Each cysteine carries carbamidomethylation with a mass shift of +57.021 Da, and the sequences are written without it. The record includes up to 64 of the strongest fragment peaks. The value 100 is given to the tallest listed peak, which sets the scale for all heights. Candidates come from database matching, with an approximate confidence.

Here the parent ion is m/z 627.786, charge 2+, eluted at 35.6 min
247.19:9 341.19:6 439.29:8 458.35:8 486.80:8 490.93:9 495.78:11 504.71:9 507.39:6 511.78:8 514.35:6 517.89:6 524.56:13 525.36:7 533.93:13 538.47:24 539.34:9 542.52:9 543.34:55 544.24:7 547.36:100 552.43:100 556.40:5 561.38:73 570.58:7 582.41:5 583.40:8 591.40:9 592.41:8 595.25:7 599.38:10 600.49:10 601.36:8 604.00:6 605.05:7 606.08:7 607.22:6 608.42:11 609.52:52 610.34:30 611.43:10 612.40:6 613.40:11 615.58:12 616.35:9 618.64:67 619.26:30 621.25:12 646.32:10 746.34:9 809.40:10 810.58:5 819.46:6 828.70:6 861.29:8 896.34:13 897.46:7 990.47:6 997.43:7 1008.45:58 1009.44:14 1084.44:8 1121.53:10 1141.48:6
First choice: LGSTSYHDFLD, confident, 99%
Modified residues: none
Formula: C56H79N13O20
Intensity explained: 34%
Bonds covered: 10 of 10
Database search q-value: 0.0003
Explained peaks:
247.19 9 y2
341.19 6 b4-H2O
439.29 8 ?
458.35 8 ?
486.80 8 ?
490.93 9 ?
495.78 11 ?
504.71 9 b9^2
507.39 6 ?
511.78 8 ?
514.35 6 ?
517.89 6 ?
524.56 13 ?
525.36 7 ?
533.93 13 y9-H2O^2
538.47 24 ?
539.34 9 ?
542.52 9 ?
543.34 55 ?
544.24 7 ?
547.36 100 ?
552.43 100 ?
556.40 5 ?
561.38 73 b10^2
570.58 7 ?
582.41 5 ?
583.40 8 ?
591.40 9 ?
592.41 8 ?
595.25 7 ?
599.38 10 ?
600.49 10 ?
601.36 8 ?
604.00 6 ?
605.05 7 ?
606.08 7 ?
607.22 6 ?
608.42 11 ?
609.52 52 ?
610.34 30 ?
611.43 10 ?
612.40 6 ?
613.40 11 ?
615.58 12 ?
616.35 9 ?
618.64 67 parent-H2O^2
619.26 30 ?
621.25 12 ?
646.32 10 y5
746.34 9 b7
809.40 10 y6
810.58 5 y6 iso1
819.46 6 ?
828.70 6 ?
861.29 8 b8
896.34 13 y7
897.46 7 y7 iso1
990.47 6 b9-H2O
997.43 7 y8
1008.45 58 b9
1009.44 14 b9 iso1
1084.44 8 y9
1121.53 10 b10
1141.48 6 y10

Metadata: Sample details: run type: standard; material: synthetic tryptic peptide pool. MS instrument: Orbitrap Fusion ETD | fragmentation: CID. MS2 resolution: low (0.5 m/z tolerance). The sample consists of synthetic peptides.